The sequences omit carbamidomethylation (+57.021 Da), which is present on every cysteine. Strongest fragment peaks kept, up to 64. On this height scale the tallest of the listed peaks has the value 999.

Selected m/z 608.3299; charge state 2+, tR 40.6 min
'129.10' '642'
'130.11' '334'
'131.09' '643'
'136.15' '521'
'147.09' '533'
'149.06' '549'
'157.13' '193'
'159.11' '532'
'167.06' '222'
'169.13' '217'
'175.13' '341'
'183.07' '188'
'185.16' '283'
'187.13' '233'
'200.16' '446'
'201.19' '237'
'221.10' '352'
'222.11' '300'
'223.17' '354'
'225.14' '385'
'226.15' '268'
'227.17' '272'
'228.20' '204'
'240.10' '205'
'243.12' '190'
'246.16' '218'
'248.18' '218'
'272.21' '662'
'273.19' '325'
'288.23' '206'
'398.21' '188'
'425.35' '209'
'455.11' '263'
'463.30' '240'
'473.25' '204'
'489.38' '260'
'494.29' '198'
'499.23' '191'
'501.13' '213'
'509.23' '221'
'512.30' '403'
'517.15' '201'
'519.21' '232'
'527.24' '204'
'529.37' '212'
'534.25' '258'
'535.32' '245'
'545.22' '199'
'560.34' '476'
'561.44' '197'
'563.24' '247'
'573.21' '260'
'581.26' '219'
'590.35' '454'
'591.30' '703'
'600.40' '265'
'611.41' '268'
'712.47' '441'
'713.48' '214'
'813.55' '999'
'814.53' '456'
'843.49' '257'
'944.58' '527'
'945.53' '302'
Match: SALMTTVSHLR
Est. probability: 0.99
Alternative assignments: nothing close
Modifications: none
Chemical formula: C51H90N16O16S
Share of listed intensity explained: 33%
Bond coverage: 9 of 10
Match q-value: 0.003
Source protein: Uncharacterized protein (Tb10.61.2210, Q388F2)
Position in protein: 34-44
Fragment assignments: a2+ at 131.09; y1-H2O+ at 157.13; b2+ at 159.11; y1+ at 175.13; b3+ at 272.21; y2+ at 288.23; y3+ at 425.35; y4-H2O+ at 494.29; y4+ at 512.30; y9++ at 529.37; y5+ at 611.41; y6+ at 712.47; y6+ M+1 at 713.48; y7+ at 813.55; y7+ M+1 at 814.53; y8+ at 944.58; y8+ M+1 at 945.53

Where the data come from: Sample origin: Trypanosoma brucei. Biotin labelling (100 µM, 20 min), mitochondrial isolation, streptavidin bead pulldown, SDS-aided on-bead precipitation and trypsin digestion; nano-LC on a 65 cm CSH C18 column, Orbitrap Fusion Lumos, DDA with HCD and ion trap MS2. Sample conditions: strain: procyclic form 29-13; material: mitochondrial extract; extract: streptavidin pulldown of biotinylated proteins; genotype: RESC6-TurboID, RESC14 RNAi. Digest: trypsin. Mass spectrometer Orbitrap Fusion Lumos, fragmentation HCD. Fragments were measured at unit resolution, so match them within 0.5 m/z.